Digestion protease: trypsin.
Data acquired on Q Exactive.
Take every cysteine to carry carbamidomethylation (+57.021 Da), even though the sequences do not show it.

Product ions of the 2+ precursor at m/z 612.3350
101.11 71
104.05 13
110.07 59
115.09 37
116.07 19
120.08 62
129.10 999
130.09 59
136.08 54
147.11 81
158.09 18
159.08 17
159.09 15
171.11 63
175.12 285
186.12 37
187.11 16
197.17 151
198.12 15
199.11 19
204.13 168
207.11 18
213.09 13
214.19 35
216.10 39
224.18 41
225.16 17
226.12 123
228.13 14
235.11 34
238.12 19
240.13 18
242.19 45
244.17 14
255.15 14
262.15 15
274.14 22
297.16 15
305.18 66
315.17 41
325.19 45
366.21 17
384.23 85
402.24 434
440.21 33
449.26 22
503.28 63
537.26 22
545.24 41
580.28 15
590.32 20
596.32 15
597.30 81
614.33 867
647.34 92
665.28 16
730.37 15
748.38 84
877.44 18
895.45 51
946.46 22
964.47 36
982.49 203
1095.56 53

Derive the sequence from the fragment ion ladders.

The precursor at m/z 612.3350, charge 2+, has a neutral mass of 1222.655 Da.

Here is the y series, read from the C-terminus and starting from water plus a proton (19.018):
y1 147.11: +128.09 = K
y2 204.13: +57.02 = G
y3 305.18: +101.05 = T
y4 402.24: +97.06 = P
y5 503.28: +101.04 = T
y6 590.32: +87.04 = S
y7 647.34: +57.02 = G
y8 748.38: +101.04 = T
y9 895.45: +147.07 = F
y10 982.49: +87.04 = S
y11 1095.56: +113.07 = L/I
From the last y ion to the intact peptide (MH+): 128.10 = K

Spectrum assigned to KISFTGSTPTGK (calc. 1222.656 Da). These steps cannot tell L from I.

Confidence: high, 99%
Identified fragments: {"y1-18": 129.10, "y4": 402.24, "y10": 982.49, "y2": 204.13, "y7": 647.34, "y4-18": 384.23, "y8": 748.38, "y1": 147.11, "a1": 101.11, "y3": 305.18, "y5": 503.28, "imm F": 120.08, "y1-17": 130.09, "y11": 1095.56, "y9": 895.45, "b2": 242.19, "y7-18^2": 315.17, "b2-18": 224.18, "y2-18": 186.12, "y10-18": 964.47, "a2": 214.19, "y6": 590.32, "y9-18": 877.44, "b2-17": 225.16, "y2-17": 187.11, "y8-18": 730.37}